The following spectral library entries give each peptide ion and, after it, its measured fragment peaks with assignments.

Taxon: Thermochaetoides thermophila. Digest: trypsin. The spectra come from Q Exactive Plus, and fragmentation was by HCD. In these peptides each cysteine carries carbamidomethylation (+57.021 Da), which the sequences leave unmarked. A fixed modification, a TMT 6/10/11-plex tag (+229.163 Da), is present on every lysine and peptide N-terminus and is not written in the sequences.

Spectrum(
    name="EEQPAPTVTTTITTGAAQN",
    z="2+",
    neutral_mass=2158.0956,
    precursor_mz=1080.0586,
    mzs=[136.08,169.10,173.46,173.47,175.12,181.10,185.09,200.10,226.12,230.17,240.13,242.11,243.11,244.09,248.18,261.12,280.16,298.17,357.19,359.21,376.28,392.22,399.22,488.26,532.29,591.81,616.32,624.33,674.85,683.86,713.37,756.41,784.40,982.51,1063.56,1182.62,1212.65,1340.69,1366.70,1384.71],
    intensities=[106,238,150,971,122,92,108,385,93,528,161,131,267,193,241,168,109,116,96,156,197,224,153,189,293,143,555,107,146,219,213,111,999,265,91,120,92,140,118,91],
    label=["","","","","","","","int(GAA)","","intact tag","","","y2-H2O","y2-NH3","","y2","int(PTV-H2O)","int(PTV)","","b1","","","int(PTVT)","b2","","","b3","","","","b4","a5","b5","b7","b8-H2O","b9","","","b11-H2O","b11"]
)
Probability: 99%